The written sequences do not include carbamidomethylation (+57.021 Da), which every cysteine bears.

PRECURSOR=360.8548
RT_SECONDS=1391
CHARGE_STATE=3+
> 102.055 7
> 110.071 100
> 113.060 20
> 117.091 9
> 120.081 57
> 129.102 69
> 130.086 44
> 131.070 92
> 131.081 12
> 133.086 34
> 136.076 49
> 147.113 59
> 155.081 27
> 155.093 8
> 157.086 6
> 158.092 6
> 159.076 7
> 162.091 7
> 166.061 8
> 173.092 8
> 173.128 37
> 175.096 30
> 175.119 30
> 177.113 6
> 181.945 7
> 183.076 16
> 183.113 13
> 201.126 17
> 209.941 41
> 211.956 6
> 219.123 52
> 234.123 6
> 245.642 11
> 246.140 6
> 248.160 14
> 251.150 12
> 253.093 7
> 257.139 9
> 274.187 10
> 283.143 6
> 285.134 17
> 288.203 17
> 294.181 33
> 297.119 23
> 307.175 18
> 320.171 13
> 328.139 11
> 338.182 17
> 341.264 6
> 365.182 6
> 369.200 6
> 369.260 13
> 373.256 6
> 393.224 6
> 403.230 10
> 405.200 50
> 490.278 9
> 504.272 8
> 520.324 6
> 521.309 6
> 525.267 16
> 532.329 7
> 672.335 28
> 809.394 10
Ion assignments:
- imm H, 110.071
- y1-H2O, 129.102
- y1, 147.113
- imm F, 120.081
- y6++, 405.200
- imm Y, 136.076
- y1-NH3, 130.086
- y5, 672.335
- internal SLH, 338.182
- y4, 525.267
- y2, 248.160
- internal SLH-H2O, 320.171
- a2, 131.081
- y6, 809.394
- y3-NH3++, 173.092
- b2, 159.076
Match: ASLHFYNTK, 99%
PTMs: none
Chemical formula: C50H73N13O14
Mass error: +2.4 ppm
Cleavages seen: 6 of 8
Measured neutral mass: 1079.543 Da

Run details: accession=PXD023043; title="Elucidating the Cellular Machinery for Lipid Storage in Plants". Species: Nicotiana benthamiana. Sample conditions: material: leaf GFP affinity capture eluate; extract: GFP-Trap pull-down, in-gel trypsin digest. Cleavage enzyme: trypsin. The peptides were measured on Q Exactive.